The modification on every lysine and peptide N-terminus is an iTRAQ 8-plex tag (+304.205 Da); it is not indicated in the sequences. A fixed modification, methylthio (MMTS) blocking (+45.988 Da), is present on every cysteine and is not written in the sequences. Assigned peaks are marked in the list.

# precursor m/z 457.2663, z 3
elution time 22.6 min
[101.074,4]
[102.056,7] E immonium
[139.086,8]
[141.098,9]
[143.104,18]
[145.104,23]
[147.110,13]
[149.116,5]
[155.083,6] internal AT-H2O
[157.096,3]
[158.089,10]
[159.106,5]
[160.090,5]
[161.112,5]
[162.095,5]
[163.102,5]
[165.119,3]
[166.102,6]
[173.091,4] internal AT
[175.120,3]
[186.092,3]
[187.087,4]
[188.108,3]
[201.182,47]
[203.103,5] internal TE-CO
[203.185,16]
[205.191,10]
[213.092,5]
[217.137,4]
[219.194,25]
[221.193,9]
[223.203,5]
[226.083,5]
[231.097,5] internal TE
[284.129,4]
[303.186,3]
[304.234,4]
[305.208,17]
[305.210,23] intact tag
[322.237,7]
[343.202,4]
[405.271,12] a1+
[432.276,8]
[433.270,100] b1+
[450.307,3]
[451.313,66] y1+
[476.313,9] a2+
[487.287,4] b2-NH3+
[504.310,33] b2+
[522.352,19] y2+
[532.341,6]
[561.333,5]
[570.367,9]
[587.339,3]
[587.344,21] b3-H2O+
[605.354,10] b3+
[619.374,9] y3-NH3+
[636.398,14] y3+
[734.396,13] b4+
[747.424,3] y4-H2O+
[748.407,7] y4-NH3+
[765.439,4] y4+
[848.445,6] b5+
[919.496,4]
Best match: QATENAK [high]
Formula: C44[13C]14H100N16[15N]2O19; Monoisotopic mass: 1368.7823 Da; Error: -3.8 ppm; Share of listed intensity explained: 52%; Bond coverage: 6 of 6; Species: Homo sapiens

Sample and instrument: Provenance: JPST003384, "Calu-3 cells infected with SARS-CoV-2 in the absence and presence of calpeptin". Taxonomy: Homo sapiens. Recorded for this sample: strain: Calu-3; material: cells. Proteolytic enzyme: trypsin. Instrument: TripleTOF 5600.